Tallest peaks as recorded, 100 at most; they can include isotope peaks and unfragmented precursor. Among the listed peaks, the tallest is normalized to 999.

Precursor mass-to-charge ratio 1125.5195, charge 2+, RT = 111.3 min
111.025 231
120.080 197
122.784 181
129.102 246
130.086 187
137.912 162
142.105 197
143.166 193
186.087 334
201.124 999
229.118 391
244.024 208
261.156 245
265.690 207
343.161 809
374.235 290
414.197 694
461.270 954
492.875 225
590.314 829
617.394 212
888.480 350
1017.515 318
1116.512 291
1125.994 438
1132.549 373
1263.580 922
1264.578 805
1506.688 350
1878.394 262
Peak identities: 261.156 is y2; 374.235 is y3; 461.270 is y4; 590.314 is y5; 888.480 is y8; 1017.515 is y9; 1132.549 is y10; 1263.580 is y11; 1506.688 is y14; 229.118 is b2; 343.161 is b3; 414.197 is b4; 129.102 is y1-18; 130.086 is y1-17; 201.124 is a2; 1116.512 is precursor-18(2+); 186.087 is NA internal; 1264.578 is y11 isotope
Leading candidate: DINASENGSVMDEANLESLNK
Chance of being right: 99%
Mods: none
Chemical formula: C90H148N26O39S
Monoisotopic mass: 2249.0118 Da
Mass error: +5.6 ppm
Intensity explained: 78%
Protein: Solute carrier organic anion transporter family member 1B1 (SLCO1B1, Q9Y6L6)
Neutral mass: 2249.024 Da
Order taken from the database: D1-I2, S5-N7, G8-V10, A14-L16, N20-K21

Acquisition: The material is from Homo sapiens. Sample details: method: Q Exactive, LC-MS/MS. For digestion, trypsin was used. Method used for fragmentation: HCD.